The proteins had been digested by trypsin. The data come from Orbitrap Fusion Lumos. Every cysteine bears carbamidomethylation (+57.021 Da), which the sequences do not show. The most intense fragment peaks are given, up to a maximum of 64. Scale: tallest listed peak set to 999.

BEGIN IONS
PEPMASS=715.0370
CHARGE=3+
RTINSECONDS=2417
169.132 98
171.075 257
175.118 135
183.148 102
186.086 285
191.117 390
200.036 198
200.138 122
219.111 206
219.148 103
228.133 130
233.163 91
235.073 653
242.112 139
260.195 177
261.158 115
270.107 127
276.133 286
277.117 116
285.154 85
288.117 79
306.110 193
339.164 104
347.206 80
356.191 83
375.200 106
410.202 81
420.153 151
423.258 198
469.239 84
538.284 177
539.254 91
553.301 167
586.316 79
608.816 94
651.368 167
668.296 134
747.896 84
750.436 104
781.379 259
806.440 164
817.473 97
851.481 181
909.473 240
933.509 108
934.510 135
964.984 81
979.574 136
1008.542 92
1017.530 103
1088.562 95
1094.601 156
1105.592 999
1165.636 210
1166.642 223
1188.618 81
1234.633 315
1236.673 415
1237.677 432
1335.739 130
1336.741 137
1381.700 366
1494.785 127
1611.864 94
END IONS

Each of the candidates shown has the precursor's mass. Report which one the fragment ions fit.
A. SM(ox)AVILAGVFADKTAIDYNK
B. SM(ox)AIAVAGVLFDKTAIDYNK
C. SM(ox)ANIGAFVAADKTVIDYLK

C
Ion types: b and y; matched: 4 for A, 4 for B and 14 for C.

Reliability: almost certain, 99%
Fragment annotation: 260.195 y2; 423.258 y3; 538.284 y4; 651.368 y5; 750.436 y6; 851.481 y7; 979.574 y8; 1094.601 y9; 1165.636 y10; 1236.673 y11; 1335.739 y12; 235.073 b2; 306.110 b3; 420.153 b4; 171.075 b2-CH4SO; 242.112 b3-CH4SO; 469.239 b5-CH4SO; 276.133 GAF internal; 285.154 NIG internal; 356.191 ANIG internal; 375.200 GAFV internal; 1166.642 y10 isotope; 1237.677 y11 isotope; 1336.741 y12 isotope